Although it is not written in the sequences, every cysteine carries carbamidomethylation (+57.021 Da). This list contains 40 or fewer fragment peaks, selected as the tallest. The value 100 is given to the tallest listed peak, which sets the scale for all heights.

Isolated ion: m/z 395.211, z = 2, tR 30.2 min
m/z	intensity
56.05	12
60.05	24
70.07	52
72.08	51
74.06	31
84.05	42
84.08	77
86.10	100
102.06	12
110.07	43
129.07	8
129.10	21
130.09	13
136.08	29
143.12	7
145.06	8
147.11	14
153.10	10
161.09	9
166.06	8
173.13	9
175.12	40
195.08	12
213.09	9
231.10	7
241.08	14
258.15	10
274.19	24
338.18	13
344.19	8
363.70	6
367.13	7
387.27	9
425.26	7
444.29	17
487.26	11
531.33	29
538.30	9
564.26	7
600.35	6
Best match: EESGLVR (very strong, 99%)
Calculated mass: 788.4028 Da; Organism: Mus musculus; Stretches of unproven order: none
Peak identities: 175.12 y1 +R | 274.19 y2 +V | 387.27 y3 +L | 444.29 y4 +G | 531.33 y5 +S | 241.08 b2-H2O | 102.06 a1 | 231.10 a2 | 258.15 SGL internal | 60.05 Imm-S | 72.08 Imm-V | 84.05 Imm-E-H2O | 86.10 Imm-L/I

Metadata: This one is from Mus musculus. Conditions of this sample: strain: EL4; tumor type: T cell lymphoma; extract: membrane-enriched fraction. The proteins were cleaved with trypsin. Instrument and fragmentation method: Q Exactive, HCD.